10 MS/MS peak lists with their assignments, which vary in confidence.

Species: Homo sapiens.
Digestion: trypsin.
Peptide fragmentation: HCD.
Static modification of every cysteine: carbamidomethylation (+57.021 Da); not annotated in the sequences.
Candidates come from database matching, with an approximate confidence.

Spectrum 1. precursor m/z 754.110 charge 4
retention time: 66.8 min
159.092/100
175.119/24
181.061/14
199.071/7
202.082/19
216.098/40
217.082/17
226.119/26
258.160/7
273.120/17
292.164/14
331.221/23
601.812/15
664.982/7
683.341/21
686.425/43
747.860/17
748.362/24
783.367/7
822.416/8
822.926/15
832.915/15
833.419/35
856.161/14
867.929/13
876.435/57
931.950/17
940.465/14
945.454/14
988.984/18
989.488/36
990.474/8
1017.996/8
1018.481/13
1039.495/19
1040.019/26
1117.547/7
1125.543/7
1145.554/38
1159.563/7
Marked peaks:
175.119: y1 +R
331.221: y2 +R
601.812: y10++
683.341: y11++ +Y
747.860: y12++ +E
832.915: y14++ +GL
876.435: y15++ +S
940.465: y16++ +Q
988.984: y17++ +P
1039.495: y18++ +T
1145.554: y20++ +PD
216.098: b2 +SQ
867.929: y15-NH3++
931.950: y16-NH3++
199.071: b2-NH3
217.082: internal-SE
226.119: internal-PQ
273.120: internal-QSG
292.164: internal-YK
748.362: y12++ isotope
833.419: y14++ isotope
989.488: y17++ isotope
Assignment: SQSEYKPDTPQSGLEYSGIQELEDRR at M+1 (confidence 90%)
Bonds covered: 12 of 25

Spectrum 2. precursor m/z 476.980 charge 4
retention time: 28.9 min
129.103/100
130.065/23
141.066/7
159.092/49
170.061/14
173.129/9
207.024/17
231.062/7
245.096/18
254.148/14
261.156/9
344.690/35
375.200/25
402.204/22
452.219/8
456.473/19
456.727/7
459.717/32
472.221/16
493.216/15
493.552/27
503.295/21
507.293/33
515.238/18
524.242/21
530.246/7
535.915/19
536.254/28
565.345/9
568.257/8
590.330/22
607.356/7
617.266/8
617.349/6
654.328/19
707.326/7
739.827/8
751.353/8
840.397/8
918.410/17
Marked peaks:
261.156: y3 +GGK
375.200: y4 +N
503.295: y5 +K
344.690: y7++ +AN
402.204: y8++ +D
459.717: y9++ +D
524.242: y10++ +E
617.266: y11++ +W
493.216: y13+++ +PM[+15.9949]
535.915: y14+++ +K
129.103: y1-H2O
515.238: y10-H2O++
507.293: b5-H2O
254.148: b5-H2O++
654.328: b6-H2O
840.397: b7-H2O
231.062: internal-DD
245.096: internal-PM[+15.9949]
159.092: imm. W
493.552: y13+++ isotope
536.254: y14+++ isotope
Assignment: EGIKPM[+15.9949]WEDDANKNGGK (confidence 90%)
Bonds covered: 10 of 16

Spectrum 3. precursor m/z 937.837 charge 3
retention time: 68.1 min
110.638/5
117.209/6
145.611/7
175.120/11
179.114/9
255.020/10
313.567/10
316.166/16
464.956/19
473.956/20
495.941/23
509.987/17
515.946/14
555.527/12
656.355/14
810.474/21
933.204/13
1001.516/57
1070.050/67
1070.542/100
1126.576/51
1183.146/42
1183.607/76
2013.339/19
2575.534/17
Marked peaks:
175.120: y1 +R
1070.050: y18++
1126.576: y19++ +L
1183.146: y20++ +L
810.474: b7
1001.516: b17++
316.166: b3-H2O
1070.542: y18++ isotope
Assignment: FSVLLLHGIRFSSETWQNLGTLHR (confidence 90%)
Bonds covered: 6 of 23

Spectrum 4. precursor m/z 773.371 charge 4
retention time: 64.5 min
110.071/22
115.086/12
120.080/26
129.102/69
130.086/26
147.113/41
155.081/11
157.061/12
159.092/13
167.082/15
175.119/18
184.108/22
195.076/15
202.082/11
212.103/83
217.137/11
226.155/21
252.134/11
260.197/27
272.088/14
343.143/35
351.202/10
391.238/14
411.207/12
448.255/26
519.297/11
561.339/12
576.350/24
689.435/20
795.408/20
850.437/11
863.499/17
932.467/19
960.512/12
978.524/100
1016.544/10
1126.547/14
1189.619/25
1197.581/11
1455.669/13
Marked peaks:
147.113: y1 +K
260.197: y2 +L
391.238: y3 +M
519.297: y4 +Q
795.408: y6 +FE
932.467: y7 +H
1126.547: y9 +GH
1197.581: y10 +A
1455.669: y12 +EE
226.155: b2 +KP
576.350: b6
689.435: b7 +L
863.499: b9 +SS
978.524: b10 +D
1189.619: b12 +PN
129.102: y1-H2O
130.086: y1-NH3
960.512: b10-H2O
155.081: internal-PG
184.108: internal-PN-CO
212.103: internal-PN
252.134: internal-PGP
343.143: internal-PNM
351.202: internal-GPPV
448.255: internal-PGPPV
561.339: internal-PGPPVL
110.071: imm. H
120.080: imm. F
Assignment: KPGPPVLSSDPNMLSN[+0.9840]EEAGHHFEQMLK (confidence 90%) / KPGPPVLSSDPN[+0.9840]MLSNEEAGHHFEQMLK (confidence 10%)
Bonds covered: 15 of 27

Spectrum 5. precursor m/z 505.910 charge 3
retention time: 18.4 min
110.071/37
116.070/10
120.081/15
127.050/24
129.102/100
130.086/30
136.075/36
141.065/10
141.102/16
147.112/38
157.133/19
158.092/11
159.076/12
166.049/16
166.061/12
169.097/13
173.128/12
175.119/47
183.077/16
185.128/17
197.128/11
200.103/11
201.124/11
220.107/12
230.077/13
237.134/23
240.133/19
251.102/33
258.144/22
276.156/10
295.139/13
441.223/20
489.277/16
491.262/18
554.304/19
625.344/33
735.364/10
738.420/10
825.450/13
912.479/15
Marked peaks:
175.119: y1 +R
441.223: y3 +HE
554.304: y4 +L
625.344: y5 +A
738.420: y6 +L
825.450: y7 +S
912.479: y8 +S
200.103: b2 +AQ
158.092: y1-NH3
183.077: b2-NH3
110.071: imm. H
Assignment: AQGGSSDSSLALHER at M+1 (confidence 90%)
Bonds covered: 8 of 14

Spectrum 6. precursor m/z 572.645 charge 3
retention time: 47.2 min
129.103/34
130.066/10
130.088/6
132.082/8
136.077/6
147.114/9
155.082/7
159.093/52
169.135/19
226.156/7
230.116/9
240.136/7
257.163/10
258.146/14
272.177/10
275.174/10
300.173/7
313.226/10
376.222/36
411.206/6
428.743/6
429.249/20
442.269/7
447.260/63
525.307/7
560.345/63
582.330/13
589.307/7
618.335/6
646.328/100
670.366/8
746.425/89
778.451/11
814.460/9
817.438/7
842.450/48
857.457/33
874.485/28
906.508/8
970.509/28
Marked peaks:
147.114: y1 +K
275.174: y2 +Q
376.222: y3 +T
447.260: y4 +A
560.345: y5 +L
746.425: y6 +W
874.485: y7 +Q
313.226: b3 +KIA
442.269: b4 +E
589.307: b5 +M[+15.9949]
646.328: b6 +G
842.450: b8 +PV
970.509: b9 +Q
129.103: y1-H2O
130.088: y1-NH3
257.163: y2-H2O
258.146: y2-NH3
429.249: y4-H2O
857.457: y7-NH3
428.743: y7-H2O++
525.307: b5-CH4SO
582.330: b6-CH4SO
778.451: b8-CH4SO
906.508: b9-CH4SO
618.335: a6
814.460: a8
155.082: internal-GP
230.116: internal-TQ
272.177: internal-WL-CO
300.173: internal-WL
159.093: imm. W
Assignment: KIAEM[+15.9949]GPVQWLATQK (confidence 99%)
Bonds covered: 11 of 14

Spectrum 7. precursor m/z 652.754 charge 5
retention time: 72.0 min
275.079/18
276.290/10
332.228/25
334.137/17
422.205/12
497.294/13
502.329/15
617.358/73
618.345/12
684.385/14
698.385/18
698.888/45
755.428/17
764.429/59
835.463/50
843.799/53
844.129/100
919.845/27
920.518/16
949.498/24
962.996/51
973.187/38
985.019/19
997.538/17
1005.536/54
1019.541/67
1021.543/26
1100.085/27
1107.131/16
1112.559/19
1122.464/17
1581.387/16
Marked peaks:
332.228: y3 +KGK
502.329: y5 +AV
617.358: y6 +D
764.429: y7 +F
835.463: y8 +A
1021.543: y9 +W
843.799: y22+++
334.137: internal-AFD
844.129: y22+++ isotope
Assignment: TVAACNLPIVRGPCRAFIQLWAFDAVKGK at M+1 (confidence 90%)
Bonds covered: 7 of 28

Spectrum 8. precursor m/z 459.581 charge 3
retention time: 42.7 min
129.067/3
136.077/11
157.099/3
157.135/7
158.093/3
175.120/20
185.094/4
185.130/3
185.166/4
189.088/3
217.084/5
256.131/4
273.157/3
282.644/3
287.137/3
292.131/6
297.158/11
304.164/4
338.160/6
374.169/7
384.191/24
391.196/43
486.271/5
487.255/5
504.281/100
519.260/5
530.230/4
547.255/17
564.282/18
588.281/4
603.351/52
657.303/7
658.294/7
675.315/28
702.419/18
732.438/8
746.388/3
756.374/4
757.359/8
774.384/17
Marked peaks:
175.120: y1 +R
304.164: y2 +E
391.196: y3 +S
504.281: y4 +L
603.351: y5 +V
702.419: y6 +V
185.094: b2 +SP
256.131: b3 +A
384.191: b4 +Q
547.255: b5 +Y
675.315: b6 +Q
774.384: b7 +V
158.093: y1-NH3
287.137: y2-NH3
374.169: y3-NH3
486.271: y4-H2O
487.255: y4-NH3
530.230: b5-NH3
657.303: b6-H2O
658.294: b6-NH3
756.374: b7-H2O
757.359: b7-NH3
157.099: a2
519.260: a5
746.388: a7
189.088: internal-SE-CO
217.084: internal-SE
292.131: internal-QY
297.158: internal-PAQ
588.281: internal-PAQYQ
136.077: imm. Y
Assignment: SPAQYQVVLSER (confidence 99%)
Bonds covered: 10 of 11

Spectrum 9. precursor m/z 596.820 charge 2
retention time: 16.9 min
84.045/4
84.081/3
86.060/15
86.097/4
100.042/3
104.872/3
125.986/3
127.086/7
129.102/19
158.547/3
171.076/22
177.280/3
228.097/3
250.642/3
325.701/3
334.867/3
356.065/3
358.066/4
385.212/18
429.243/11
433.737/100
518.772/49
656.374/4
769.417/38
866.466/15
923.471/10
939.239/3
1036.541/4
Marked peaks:
769.417: y6
385.212: y6++
866.466: y7 +P
433.737: y7++
171.076: b1 +[+42.0106]-Q
656.374: b5-H2O
84.045: imm. Q-NH3
86.097: imm. L/I
Assignment: [+42.0106]-QRPLHLACR (confidence 30%) / anything else (confidence 70%)

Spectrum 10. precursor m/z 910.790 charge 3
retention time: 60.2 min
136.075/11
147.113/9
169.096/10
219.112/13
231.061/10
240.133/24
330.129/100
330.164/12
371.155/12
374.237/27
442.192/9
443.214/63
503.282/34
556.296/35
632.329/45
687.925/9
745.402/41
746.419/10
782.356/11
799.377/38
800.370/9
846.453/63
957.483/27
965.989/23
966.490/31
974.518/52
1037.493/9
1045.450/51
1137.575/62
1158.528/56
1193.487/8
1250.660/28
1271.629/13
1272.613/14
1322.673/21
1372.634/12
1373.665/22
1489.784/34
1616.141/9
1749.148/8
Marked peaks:
147.113: y1 +K
374.237: y3 +NI
503.282: y4 +E
632.329: y5 +E
745.402: y6 +I
846.453: y7 +T
974.518: y8 +Q
1137.575: y9 +Y
1250.660: y10 +L
1489.784: y13 +PAA
965.989: y18++
231.061: b2 +DD
330.129: b3 +V
443.214: b4 +I
556.296: b5 +L
799.377: b7 +NE
957.483: y8-NH3
782.356: b7-NH3
169.096: internal-AP
240.133: internal-APA
371.155: internal-PSAD
442.192: internal-PSADA
136.075: imm. Y
966.490: y18++ isotope
Assignment: DDVILNEPSADAPAALYQTIEENIK at M+1 (confidence 90%)
Bonds covered: 15 of 24